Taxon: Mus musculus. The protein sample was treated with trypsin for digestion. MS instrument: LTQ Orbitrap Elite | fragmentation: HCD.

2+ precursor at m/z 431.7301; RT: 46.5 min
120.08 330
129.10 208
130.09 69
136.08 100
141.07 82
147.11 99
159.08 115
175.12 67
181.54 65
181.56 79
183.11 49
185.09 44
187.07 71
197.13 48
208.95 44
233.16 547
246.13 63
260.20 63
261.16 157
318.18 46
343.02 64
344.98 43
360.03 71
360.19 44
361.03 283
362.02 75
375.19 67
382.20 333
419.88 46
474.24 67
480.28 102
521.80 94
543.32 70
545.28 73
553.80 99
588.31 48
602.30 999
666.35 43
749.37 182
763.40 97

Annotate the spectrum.
120.08	imm(F)
175.12	y1+
233.16	a2+
261.16	b2+
318.18	b3+
360.19	y3+
375.19	y7++
474.24	y4+
545.28	y5+
602.30	y6+
749.37	y7+

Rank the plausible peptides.
1) LFGANANR: confident

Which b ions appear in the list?
b2 and b3.

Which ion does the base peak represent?
m/z 602.30 corresponds to y6+, i.e. the last 6 residues (GANANR), charge 1+.

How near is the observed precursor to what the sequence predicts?
Theory gives m/z 431.7301; the error is then -0.1 ppm.